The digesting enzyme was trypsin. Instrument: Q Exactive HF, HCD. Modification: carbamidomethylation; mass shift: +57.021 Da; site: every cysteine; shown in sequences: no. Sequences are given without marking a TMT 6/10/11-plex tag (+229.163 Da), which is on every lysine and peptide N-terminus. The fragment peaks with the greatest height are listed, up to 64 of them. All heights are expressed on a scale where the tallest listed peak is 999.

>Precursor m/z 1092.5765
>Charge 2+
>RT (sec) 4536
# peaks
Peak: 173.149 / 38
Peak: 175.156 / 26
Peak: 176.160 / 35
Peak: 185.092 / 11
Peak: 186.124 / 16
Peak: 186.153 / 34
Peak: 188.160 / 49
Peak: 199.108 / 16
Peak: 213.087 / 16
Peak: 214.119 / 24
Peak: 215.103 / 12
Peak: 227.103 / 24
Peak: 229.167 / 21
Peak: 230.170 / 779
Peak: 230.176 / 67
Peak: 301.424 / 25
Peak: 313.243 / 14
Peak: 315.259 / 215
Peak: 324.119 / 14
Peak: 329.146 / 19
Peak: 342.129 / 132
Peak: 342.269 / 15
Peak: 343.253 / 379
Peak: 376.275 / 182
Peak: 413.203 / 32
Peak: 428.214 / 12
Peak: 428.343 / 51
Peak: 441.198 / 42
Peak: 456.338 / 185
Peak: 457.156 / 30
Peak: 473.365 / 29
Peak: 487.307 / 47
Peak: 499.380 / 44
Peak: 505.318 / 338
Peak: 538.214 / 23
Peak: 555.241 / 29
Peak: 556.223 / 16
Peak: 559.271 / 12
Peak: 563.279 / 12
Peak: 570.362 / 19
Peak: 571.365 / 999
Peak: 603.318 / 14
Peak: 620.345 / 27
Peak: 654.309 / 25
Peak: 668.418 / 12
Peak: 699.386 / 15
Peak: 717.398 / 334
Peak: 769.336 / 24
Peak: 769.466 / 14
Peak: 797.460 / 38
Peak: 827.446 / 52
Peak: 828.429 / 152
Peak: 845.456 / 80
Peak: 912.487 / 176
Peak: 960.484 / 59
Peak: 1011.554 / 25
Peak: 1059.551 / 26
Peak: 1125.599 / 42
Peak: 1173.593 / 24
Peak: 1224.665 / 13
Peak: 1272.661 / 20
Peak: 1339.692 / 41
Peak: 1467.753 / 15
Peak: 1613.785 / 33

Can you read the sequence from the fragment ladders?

The precursor ion at m/z 1092.5765 carries charge 2+, so its neutral mass is 2183.138 Da.

The y ions, taken from the C-terminus, build up from water plus a proton (19.018):
y1 376.275: +357.257 = K(+229.16)
y2 505.318: +129.043 = E
y3 620.345: +115.027 = D
y4 717.398: +97.053 = P
y5 845.456: +128.058 = Q
y6 960.484: +115.028 = D
y7 1059.551: +99.067 = V
y8 1173.593: +114.042 = N
y9 1272.661: +99.068 = V
y? 1613.785: +341.124 = an unassigned stretch
Spacing between the final y ion and MH+: 570.36 = an unassigned stretch

From a start of one proton (1.007), the b ions read from the N-terminal end:
b1 343.253: +342.246 = L/I with the terminal +229.16
b2 456.338: +113.085 = L/I
b3 571.365: +115.027 = D
b4 668.418: +97.053 = P
b5 797.460: +129.042 = E
b6 912.487: +115.027 = D
b7 1011.554: +99.067 = V
b8 1125.599: +114.045 = N
b9 1224.665: +99.066 = V
b10 1339.692: +115.027 = D
b11 1467.753: +128.061 = Q

The peptide that matches is LLDPEDVNVDQPDEK, with a calculated mass of 2183.136 Da. Caveat: nothing in these steps tells L from I.

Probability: 99%
Ion assignments:
internal-DP-CO: 185.092
internal-VN-CO: 186.124
internal-PE-CO: 199.108
internal-DP: 213.087
internal-VN: 214.119
internal-DV: 215.103
internal-PE: 227.103
whole tag: 230.170
a1: 315.259
internal-DPE-H2O: 324.119
internal-DVN: 329.146
internal-DPE: 342.129
b1: 343.253
y1: 376.275
internal-DVNV: 428.214
a2: 428.343
internal-PEDV: 441.198
b2: 456.338
internal-DPED: 457.156
y2-H2O: 487.307
y2: 505.318
internal-PEDVN: 555.241
b3: 571.365
y3-NH3: 603.318
y3: 620.345
internal-PEDVNV: 654.309
b4: 668.418
y4-H2O: 699.386
y4: 717.398
a5: 769.466
b5: 797.460
y5-H2O: 827.446
y5-NH3: 828.429
y5: 845.456
b6: 912.487
y6: 960.484
b7: 1011.554
y7: 1059.551
b8: 1125.599
y8: 1173.593
b9: 1224.665
y9: 1272.661
b10: 1339.692
b11: 1467.753
y12: 1613.785